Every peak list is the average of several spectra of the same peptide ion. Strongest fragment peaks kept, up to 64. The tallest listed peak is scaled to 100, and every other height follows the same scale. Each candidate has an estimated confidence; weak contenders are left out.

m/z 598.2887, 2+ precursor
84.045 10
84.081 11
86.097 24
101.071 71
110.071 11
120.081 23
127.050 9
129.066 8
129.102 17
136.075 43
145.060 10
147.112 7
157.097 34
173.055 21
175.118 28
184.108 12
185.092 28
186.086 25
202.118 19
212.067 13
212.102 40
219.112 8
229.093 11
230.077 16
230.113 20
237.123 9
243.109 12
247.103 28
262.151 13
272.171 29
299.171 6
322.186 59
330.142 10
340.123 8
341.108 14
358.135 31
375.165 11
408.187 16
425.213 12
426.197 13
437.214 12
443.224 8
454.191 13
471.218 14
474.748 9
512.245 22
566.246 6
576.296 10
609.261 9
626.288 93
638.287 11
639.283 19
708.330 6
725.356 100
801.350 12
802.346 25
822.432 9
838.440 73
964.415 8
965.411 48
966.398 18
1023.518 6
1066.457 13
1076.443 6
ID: N(+0.98)GGQLVNSYSR
Posterior probability: 99%
Could also be: none
PTMs: deamidation on N1
Theoretical neutral mass: 1194.5629 Da
Intensity explained: 55%
Protein match: Gamma-glutamylputrescine oxidoreductase (puuB, P37906)
Protein positions: 69-79
Protein's organism: Escherichia coli
Fragment annotation: Imm-Q-NH3 at 84.045; Imm-L/I at 86.097; Imm-Q at 101.071; Imm-Y at 136.075; a2 at 145.060; b2 at 173.055; y1 at 175.118; internal GQ at 186.086; b3-H2O at 212.067; b3 at 230.077; internal GGQ at 243.109; y2 at 262.151; internal GQL at 299.171; a4 at 330.142; b4-H2O at 340.123; b4-NH3 at 341.108; b4 at 358.135; y3-NH3 at 408.187; y3 at 425.213; a5 at 443.224; b5-NH3 at 454.191; b5 at 471.218; y8-H2O^2 at 474.748; y4 at 512.245; y5-NH3 at 609.261; y5 at 626.288; y6-NH3 at 708.330; y6 at 725.356; y7 at 838.440; y9 at 1023.518

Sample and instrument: This sample is of Escherichia coli origin. Precursor fragmentation: HCD.